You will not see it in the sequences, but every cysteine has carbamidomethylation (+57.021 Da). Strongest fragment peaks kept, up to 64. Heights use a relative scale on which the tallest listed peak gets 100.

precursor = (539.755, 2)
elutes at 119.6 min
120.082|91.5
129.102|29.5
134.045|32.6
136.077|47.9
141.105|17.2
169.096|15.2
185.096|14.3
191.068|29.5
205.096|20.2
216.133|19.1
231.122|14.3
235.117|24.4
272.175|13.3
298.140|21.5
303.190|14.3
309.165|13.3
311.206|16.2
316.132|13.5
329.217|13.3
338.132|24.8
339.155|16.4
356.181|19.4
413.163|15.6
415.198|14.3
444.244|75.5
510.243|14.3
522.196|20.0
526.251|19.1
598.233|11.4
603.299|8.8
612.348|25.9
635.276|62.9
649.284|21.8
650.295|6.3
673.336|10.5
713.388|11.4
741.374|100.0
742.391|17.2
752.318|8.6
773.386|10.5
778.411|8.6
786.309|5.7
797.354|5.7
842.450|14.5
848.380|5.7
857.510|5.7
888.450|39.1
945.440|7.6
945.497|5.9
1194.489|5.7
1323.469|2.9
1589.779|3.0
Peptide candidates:
1) SKLDPAEFGD 99%
Modifications: none
Matched intensity: 53%
Bond coverage: 6 of 9
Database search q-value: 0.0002
Precursor neutral mass: 1077.495 Da
Termini: one end was not made by the enzyme
Fragment matches:
120.082|91.5 = imm. F
129.102|29.5 = ?
134.045|32.6 = y1
136.077|47.9 = ?
141.105|17.2 = ?
169.096|15.2 = internal-PA
185.096|14.3 = ?
191.068|29.5 = y2
205.096|20.2 = internal-FG
216.133|19.1 = b2
231.122|14.3 = ?
235.117|24.4 = ?
272.175|13.3 = ?
298.140|21.5 = internal-PAE
303.190|14.3 = ?
309.165|13.3 = ?
311.206|16.2 = b3-H2O
316.132|13.5 = ?
329.217|13.3 = b3
338.132|24.8 = y3
339.155|16.4 = ?
356.181|19.4 = ?
413.163|15.6 = internal-DPAE
415.198|14.3 = ?
444.244|75.5 = b4
510.243|14.3 = ?
522.196|20.0 = ?
526.251|19.1 = ?
598.233|11.4 = ?
603.299|8.8 = ?
612.348|25.9 = ?
635.276|62.9 = y6
649.284|21.8 = ?
650.295|6.3 = ?
673.336|10.5 = ?
713.388|11.4 = ?
741.374|100.0 = b7
742.391|17.2 = ?
752.318|8.6 = ?
773.386|10.5 = ?
778.411|8.6 = ?
786.309|5.7 = ?
797.354|5.7 = ?
842.450|14.5 = ?
848.380|5.7 = ?
857.510|5.7 = ?
888.450|39.1 = b8
945.440|7.6 = ?
945.497|5.9 = ?
1194.489|5.7 = ?
1323.469|2.9 = ?
1589.779|3.0 = ?

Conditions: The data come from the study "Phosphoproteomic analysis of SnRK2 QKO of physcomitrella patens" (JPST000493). Sample details: organism: Physcomitrella patens. The proteins underwent trypsin digestion. The measurements were made on TripleTOF 5600.